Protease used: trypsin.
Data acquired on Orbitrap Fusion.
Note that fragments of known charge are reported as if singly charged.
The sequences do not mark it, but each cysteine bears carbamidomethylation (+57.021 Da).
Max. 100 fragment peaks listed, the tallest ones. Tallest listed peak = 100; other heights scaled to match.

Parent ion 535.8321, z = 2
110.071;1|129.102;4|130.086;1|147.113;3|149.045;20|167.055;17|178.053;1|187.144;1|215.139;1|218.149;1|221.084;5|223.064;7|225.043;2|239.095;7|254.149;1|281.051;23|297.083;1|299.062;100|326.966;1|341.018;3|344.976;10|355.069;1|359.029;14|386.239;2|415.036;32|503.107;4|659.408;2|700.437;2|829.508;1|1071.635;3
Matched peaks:
  147.11 y1 +K
  218.15 y2 +A
  386.24 y4 +PA
  700.44 y7 +SVK
  215.14 b2 +LT
  129.10 y1-H2O
  130.09 y1-NH3
  254.15 b3-H2O
  187.14 a2
Sequence: LTGVSVKPAAK
Chance of being right: 90%
Chemical formula: C48H87N13O14; Monoisotopic mass: 1069.6495 Da; Backbone bonds with an ion: 5 of 10; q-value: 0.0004; Measured neutral mass: 1069.650 Da; Order taken from the database: L1-T2, G3-V4, S5-K7, P8-A9